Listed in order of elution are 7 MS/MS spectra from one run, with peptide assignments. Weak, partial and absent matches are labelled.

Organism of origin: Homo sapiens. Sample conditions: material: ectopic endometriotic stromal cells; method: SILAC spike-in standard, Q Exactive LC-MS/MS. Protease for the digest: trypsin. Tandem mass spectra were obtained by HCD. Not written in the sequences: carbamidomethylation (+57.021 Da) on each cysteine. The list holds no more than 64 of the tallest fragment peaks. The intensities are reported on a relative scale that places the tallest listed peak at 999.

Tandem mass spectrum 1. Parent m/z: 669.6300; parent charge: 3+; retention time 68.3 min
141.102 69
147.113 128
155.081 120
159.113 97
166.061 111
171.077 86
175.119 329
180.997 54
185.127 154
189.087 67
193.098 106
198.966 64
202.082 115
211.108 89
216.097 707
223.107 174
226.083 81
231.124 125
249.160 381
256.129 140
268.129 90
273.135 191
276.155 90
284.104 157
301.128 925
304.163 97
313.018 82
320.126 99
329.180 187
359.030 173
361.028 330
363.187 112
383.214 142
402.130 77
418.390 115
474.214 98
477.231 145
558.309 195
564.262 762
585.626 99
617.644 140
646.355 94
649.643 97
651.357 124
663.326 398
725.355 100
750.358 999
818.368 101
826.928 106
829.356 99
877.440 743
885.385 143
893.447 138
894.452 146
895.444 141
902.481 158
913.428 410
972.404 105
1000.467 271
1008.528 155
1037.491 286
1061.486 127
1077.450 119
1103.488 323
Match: QDKHYGYN[+0.9840]SYSVSNSEK (confidence 60%); alternatively Q[+0.9840]DKHYGYNSYSVSNSEK (confidence 20%); alternatively QDKHYGYNSYSVSNSEK as its M+1 isotope (confidence 15%)
Protein match: Cathepsin B (CTSB, P07858)
Identified fragments (top candidate):
  147.11 y1
  276.16 y2
  363.19 y3
  477.23 y4
  564.26 y5
  663.33 y6
  750.36 y7
  913.43 y8
  1000.47 y9
  226.08 b2-H2O
  216.10 a2

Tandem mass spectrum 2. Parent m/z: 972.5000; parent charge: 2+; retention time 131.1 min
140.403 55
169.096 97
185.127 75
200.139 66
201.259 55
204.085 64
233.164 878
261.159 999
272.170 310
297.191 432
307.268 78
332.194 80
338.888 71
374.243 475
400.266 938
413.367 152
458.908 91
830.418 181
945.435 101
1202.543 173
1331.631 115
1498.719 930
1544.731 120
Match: FILAPAKQEDEWDKPR as its M+1 isotope (confidence 90%)
Modifications: none
Calculated monoisotopic mass: 1941.9949 Da
Bonds covered: 8 of 15
Protein match: Prolyl 4-hydroxylase subunit alpha-1 (P4HA1, P13674)
Identified fragments:
  272.17 y2
  400.27 y3
  830.42 y6
  945.44 y7
  1202.54 y9
  1498.72 y12
  261.16 b2
  374.24 b3
  233.16 a2
  169.10 int(AP)
  185.13 int(LA)
  200.14 int(AK)
  297.19 int(PAK)

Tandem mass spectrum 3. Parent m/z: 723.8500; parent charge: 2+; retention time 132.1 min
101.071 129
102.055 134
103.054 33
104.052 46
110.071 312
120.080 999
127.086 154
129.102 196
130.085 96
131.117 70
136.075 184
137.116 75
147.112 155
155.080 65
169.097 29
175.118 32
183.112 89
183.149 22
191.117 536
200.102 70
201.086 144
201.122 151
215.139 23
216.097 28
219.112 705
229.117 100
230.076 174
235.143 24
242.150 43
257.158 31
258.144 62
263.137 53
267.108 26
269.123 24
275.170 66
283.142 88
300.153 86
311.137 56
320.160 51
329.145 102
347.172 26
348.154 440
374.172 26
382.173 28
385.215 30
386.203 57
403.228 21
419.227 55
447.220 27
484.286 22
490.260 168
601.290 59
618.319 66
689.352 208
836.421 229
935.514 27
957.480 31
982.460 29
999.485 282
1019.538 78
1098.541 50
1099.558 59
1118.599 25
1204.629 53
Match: FAEVYFAQSQQK as its M+1 isotope (confidence 90%)
Modifications: none
Calculated monoisotopic mass: 1444.6987 Da
Bonds covered: 10 of 11
Protein match: Malectin (MLEC, Q14165)
Identified fragments:
  147.11 y1
  275.17 y2
  403.23 y3
  490.26 y4
  618.32 y5
  689.35 y6
  836.42 y7
  999.49 y8
  219.11 b2
  348.15 b3
  447.22 b4
  129.10 y1-H2O
  130.09 y1-NH3
  257.16 y2-H2O
  258.14 y2-NH3
  385.22 y3-H2O
  386.20 y3-NH3
  601.29 y5-NH3
  982.46 y8-NH3
  191.12 a2
  320.16 a3
  419.23 a4
  200.10 int(AQ)
  201.09 int(AE)
  201.12 int(EV-CO)
  216.10 int(QS)
  229.12 int(EV)
  235.14 int(VY-CO)
  263.14 int(VY)
  283.14 int(YF-CO)
  300.15 int(AEV)
  311.14 int(YF)
  347.17 int(FAQ)
  382.17 int(YFA)
  101.07 immonium Q
  102.06 immonium E
  120.08 immonium F
  136.08 immonium Y

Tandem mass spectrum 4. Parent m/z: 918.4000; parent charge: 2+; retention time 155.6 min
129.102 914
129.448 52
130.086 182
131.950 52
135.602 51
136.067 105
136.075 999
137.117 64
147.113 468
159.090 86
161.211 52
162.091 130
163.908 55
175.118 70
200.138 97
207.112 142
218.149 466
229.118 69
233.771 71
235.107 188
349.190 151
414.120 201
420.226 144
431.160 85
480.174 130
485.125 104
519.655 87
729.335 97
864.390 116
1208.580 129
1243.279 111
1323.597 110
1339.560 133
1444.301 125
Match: FSYNDSKEWEEAMAK as its M+1 isotope (confidence 85%); alternatively something else (confidence 15%)
Modifications: none
Calculated monoisotopic mass: 1833.7880 Da
Bonds covered: 7 of 14
Protein match: LIM domain only protein 7 (LMO7, Q8WWI1)
Identified fragments:
  147.11 y1
  218.15 y2
  349.19 y3
  420.23 y4
  864.39 y7
  1323.60 y11
  235.11 b2
  129.10 y1-H2O
  130.09 y1-NH3
  200.14 y2-H2O
  207.11 a2
  480.17 int(SYND)
  136.08 immonium Y
  159.09 immonium W

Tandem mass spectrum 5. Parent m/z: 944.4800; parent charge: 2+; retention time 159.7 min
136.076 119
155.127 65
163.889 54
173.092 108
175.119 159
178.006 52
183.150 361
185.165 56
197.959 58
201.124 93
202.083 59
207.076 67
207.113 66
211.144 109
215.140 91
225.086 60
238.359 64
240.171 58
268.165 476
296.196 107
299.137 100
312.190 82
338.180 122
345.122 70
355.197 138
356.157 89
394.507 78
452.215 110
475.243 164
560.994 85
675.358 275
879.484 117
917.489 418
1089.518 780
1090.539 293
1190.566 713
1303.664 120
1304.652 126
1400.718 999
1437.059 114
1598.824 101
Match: ATISNPITGDLETVHYR as its M+1 isotope (confidence 70%); alternatively ATISN[+0.9840]PITGDLETVHYR (confidence 20%)
Protein match: Prolyl 4-hydroxylase subunit alpha-1 (P4HA1, P13674)
Identified fragments (top candidate):
  175.12 y1
  338.18 y2
  475.24 y3
  675.36 y5
  917.49 y7
  1089.52 y9
  1190.57 y10
  1303.66 y11
  1400.72 y12
  173.09 b2
  268.17 b3-H2O
  355.20 b4-H2O
  183.15 int(PI-CO)
  201.12 int(IS)
  202.08 int(SN)
  211.14 int(PI)
  215.14 int(TI)
  299.14 int(SNP)
  312.19 int(PIT)
  136.08 immonium Y

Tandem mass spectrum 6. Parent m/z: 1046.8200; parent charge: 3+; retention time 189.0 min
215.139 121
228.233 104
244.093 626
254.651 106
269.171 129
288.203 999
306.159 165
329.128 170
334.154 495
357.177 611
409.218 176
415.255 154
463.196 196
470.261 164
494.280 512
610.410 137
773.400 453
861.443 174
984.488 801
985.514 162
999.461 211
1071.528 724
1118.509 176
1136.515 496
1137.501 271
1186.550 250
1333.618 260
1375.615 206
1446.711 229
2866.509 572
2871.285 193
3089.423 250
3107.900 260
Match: ESAEAFHNLHPACVQLFDSPNPCIDIR as its M+1 isotope (confidence 50%); alternatively ESAEAFHNLHPACVQ[+0.9840]LFDSPNPCIDIR (confidence 40%)
Protein match: Purine nucleoside phosphorylase LACC1 (LACC1, Q8IV20)
Identified fragments (top candidate):
  288.20 y2
  773.40 y6
  984.49 y8
  1071.53 y9
  1186.55 y10
  1333.62 y11
  1446.71 y12
  999.46 b9
  1136.52 b10
  1118.51 b10-H2O
  306.16 int(HPA)
  329.13 int(PAC)

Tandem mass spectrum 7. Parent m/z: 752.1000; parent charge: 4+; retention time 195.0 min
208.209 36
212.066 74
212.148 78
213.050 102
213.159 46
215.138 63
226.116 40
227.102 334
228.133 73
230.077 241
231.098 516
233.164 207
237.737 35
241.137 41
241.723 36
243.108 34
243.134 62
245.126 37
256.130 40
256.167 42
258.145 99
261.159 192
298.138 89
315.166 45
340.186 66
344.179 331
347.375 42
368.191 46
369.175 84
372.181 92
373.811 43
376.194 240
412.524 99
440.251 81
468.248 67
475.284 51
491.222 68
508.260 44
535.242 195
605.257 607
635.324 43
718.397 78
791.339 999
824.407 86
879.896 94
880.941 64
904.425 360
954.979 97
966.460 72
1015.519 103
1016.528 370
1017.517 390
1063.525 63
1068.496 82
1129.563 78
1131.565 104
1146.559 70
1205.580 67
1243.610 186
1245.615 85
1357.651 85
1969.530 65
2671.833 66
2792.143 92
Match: DNPEAAVHIFEGTHENPELIWNDNSR as its M+1 isotope (confidence 90%)
Modifications: none
Calculated monoisotopic mass: 3003.3747 Da
Bonds covered: 10 of 25
Protein match: DnaJ homolog subfamily C member 13 (DNAJC13, O75165)
Identified fragments:
  376.19 y3
  491.22 y4
  605.26 y5
  791.34 y6
  904.43 y7
  1017.52 y8
  1146.56 y9
  1243.61 y10
  1357.65 y11
  230.08 b2
  245.13 y2-NH3
  212.07 b2-H2O
  213.05 b2-NH3
  1205.58 b11-H2O
  215.14 int(EL-CO)
  227.10 int(PE)
  233.16 int(IF-CO)
  243.13 int(EL)
  261.16 int(IF)
  298.14 int(PEA)
  340.19 int(PEL)
  369.18 int(PEAA)
  468.25 int(PEAAV)